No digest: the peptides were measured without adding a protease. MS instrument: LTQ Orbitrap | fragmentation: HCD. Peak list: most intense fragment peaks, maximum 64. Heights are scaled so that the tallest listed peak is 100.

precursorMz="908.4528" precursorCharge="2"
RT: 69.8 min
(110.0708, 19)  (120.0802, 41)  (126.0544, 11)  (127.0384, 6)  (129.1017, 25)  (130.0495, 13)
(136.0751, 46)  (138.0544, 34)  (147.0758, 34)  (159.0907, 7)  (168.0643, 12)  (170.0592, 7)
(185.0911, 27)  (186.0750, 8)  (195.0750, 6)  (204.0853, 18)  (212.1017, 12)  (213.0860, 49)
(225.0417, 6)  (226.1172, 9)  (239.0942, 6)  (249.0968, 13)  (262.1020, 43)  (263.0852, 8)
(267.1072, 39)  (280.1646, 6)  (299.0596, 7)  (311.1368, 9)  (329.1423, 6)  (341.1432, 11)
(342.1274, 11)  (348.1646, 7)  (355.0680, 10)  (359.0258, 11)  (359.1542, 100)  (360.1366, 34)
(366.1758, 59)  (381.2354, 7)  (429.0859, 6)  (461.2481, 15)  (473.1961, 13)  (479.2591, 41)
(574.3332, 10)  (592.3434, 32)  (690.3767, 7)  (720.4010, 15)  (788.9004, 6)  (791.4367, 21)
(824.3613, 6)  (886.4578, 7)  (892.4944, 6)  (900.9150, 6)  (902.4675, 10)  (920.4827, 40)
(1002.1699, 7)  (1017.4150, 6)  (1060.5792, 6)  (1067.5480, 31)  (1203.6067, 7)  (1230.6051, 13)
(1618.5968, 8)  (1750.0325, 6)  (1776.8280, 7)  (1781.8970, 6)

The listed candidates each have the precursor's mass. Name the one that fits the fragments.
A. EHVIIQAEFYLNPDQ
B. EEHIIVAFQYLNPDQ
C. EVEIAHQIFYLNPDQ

A (EHVIIQAEFYLNPDQ).

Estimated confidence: 99%
Peak identities:
m/z 359.1542: y3
m/z 366.1758: b3
m/z 213.0860: internal PD
m/z 136.0751: imm. Y
m/z 262.1020: y2
m/z 120.0802: imm. F
m/z 479.2591: b4
m/z 920.4827: b8
m/z 267.1072: b2
m/z 147.0758: y1
m/z 592.3434: b5
m/z 1067.5480: b9
m/z 185.0911: internal PD-CO
m/z 791.4367: b7
m/z 110.0708: imm. H
m/z 720.4010: b6
m/z 461.2481: b4-H2O
m/z 130.0495: y1-NH3
m/z 1230.6051: b10
m/z 473.1961: y4
m/z 249.0968: b2-H2O
m/z 212.1017: internal NP
m/z 342.1274: y3-NH3
m/z 341.1432: y3-H2O
m/z 902.4675: b8-H2O
m/z 574.3332: b5-H2O
m/z 311.1368: internal FY
m/z 348.1646: b3-H2O
m/z 329.1423: internal QAE